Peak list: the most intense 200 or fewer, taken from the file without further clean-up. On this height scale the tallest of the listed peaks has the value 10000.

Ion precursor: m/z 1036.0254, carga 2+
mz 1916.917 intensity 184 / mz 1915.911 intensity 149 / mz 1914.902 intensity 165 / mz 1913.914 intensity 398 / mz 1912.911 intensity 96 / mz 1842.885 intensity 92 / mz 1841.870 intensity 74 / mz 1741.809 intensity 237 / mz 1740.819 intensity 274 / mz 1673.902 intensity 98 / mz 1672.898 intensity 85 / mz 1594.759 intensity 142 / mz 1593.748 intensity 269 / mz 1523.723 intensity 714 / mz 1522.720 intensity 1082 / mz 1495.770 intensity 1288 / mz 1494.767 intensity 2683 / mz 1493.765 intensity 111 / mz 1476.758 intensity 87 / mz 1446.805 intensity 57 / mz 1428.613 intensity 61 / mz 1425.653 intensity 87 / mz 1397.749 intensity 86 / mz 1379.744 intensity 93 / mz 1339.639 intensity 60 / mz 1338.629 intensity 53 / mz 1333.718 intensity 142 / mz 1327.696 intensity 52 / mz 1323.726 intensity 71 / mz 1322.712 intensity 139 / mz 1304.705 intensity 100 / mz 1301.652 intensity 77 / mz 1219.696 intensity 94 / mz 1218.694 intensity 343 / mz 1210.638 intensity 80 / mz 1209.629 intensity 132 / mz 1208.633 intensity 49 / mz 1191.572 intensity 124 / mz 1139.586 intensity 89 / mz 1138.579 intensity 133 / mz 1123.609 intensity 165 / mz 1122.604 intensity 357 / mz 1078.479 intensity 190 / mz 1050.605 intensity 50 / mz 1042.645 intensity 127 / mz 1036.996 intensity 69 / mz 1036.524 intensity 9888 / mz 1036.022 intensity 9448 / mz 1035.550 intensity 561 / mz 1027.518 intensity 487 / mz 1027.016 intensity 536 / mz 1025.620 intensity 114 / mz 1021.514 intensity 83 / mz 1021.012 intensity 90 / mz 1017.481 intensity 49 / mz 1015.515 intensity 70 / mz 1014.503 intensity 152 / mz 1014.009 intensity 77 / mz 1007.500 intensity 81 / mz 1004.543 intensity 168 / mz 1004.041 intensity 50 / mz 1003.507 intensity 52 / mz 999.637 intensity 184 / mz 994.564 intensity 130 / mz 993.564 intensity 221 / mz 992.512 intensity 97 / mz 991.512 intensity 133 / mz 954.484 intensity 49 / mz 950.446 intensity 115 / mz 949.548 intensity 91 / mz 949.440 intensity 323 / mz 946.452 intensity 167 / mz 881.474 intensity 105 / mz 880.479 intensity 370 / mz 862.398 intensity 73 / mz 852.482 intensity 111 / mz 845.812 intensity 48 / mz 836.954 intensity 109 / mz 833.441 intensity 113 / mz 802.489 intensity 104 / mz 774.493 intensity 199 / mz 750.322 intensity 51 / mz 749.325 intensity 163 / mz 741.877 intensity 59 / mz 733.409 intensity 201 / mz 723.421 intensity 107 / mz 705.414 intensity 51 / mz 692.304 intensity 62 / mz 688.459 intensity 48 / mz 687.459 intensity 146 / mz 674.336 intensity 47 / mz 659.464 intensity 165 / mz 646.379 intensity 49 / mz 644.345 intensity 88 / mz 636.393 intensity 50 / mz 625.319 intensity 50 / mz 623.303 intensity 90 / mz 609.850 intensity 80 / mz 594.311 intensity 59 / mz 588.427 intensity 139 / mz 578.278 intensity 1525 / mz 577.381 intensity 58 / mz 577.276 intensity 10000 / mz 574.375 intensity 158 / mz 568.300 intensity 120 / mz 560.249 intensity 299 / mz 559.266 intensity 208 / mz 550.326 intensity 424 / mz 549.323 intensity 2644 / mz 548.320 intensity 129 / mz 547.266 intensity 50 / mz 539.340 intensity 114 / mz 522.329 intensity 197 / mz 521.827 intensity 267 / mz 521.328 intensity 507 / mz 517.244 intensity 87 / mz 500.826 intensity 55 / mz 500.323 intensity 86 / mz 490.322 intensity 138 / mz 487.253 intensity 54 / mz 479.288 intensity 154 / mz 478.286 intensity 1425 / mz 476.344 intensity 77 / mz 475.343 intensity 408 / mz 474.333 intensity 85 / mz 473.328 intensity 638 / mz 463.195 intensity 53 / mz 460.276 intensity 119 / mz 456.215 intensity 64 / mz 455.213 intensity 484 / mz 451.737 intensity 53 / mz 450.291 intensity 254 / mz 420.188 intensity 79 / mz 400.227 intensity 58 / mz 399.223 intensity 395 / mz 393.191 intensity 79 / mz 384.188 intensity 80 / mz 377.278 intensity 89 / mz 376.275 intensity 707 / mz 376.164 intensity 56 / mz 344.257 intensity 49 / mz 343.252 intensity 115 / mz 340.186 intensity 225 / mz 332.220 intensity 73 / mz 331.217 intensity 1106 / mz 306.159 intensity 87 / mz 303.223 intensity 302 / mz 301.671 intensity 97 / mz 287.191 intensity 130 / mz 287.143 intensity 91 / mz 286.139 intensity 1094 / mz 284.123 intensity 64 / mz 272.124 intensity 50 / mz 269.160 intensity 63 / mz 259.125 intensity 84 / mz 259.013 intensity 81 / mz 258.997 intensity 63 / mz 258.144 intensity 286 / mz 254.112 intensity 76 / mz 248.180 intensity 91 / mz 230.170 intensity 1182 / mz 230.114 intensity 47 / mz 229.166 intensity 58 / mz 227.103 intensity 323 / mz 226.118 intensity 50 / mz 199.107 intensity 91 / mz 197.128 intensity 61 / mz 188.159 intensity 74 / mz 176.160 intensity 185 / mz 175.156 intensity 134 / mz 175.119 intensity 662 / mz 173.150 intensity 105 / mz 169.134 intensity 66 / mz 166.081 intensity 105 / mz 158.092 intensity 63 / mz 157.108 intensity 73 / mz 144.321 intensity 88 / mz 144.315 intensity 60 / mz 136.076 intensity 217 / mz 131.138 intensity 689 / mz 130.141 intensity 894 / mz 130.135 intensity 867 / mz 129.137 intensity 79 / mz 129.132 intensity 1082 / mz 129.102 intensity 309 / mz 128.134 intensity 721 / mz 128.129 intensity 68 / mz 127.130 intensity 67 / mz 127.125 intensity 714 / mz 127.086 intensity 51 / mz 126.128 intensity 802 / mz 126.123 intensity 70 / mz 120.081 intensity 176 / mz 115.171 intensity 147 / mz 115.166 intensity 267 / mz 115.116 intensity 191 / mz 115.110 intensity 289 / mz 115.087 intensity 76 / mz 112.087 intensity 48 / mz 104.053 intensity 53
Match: (tmt)-TFAPSFLESLGDPSSMR
Confidence: 99%
Mods: a TMT 6/10/11-plex tag on the N-terminus; Matched intensity: 79%; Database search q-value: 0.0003; Neutral mass: 2070.036 Da; Peptide ends: one end was not made by the enzyme
Marked peaks:
y1	175.12
y2	306.16
y3	393.19
y5	577.28
y6	692.30
y7	749.33
y9	949.44
y10	1078.48
y11	1191.57
y12	1338.63
y14	1522.72
y15	1593.75
y16	1740.82
b1	331.22
b2	478.29
b3	549.32
b4	646.38
b5	733.41
b6	880.48
b7	993.56
b8	1122.60
b9	1209.63
b10	1322.71
b11	1379.74
b12	1494.77
y1-18	157.11
y1-17	158.09
y3-17	376.16
y4-17	463.20
y5-18	559.27
y5-17	560.25
b2-18	460.28
b10-18	1304.71
b12-18	1476.76
a1	303.22
a2	450.29
a3	521.33
a5	705.41
a6	852.48
parent-18^2	1027.02
parent^2	1036.02
int. PSS-18	254.11
int. SLG	258.14
int. PSS	272.12
int. LGD	286.14
imm(M)	104.05
imm(R-17)	112.09
imm(F)	120.08
cleaved tag	230.17
reporter	126.12
reporter	126.13
reporter	127.13
reporter	127.13
reporter	128.13
reporter	128.13
reporter	129.13
reporter	129.14
reporter	130.14
reporter	130.14
reporter	131.14
int. LGD 13C	287.14
b1 13C	332.22
b2 13C	479.29
a3 13C	522.33
b3 13C	550.33
y5 13C	578.28
y7 13C	750.32
b6 13C	881.47
y9 13C	950.45
b7 13C	994.56
parent-18^2 13C	1027.52
parent^2 13C	1036.52
b8 13C	1123.61
b9 13C	1210.64
b10 13C	1323.73
y12 13C	1339.64
b12 13C	1495.77
y14 13C	1523.72
y15 13C	1594.76
y16 13C	1741.81

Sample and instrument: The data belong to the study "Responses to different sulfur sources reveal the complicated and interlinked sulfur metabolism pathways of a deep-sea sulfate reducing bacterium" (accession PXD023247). The sample was taken from Oceanidesulfovibrio marinus. Sample conditions: run type: fraction series; strain: CS1; material: cells. Proteins were proteolysed with trypsin. Acquisition details: instrument Q Exactive Plus, fragmentation HCD.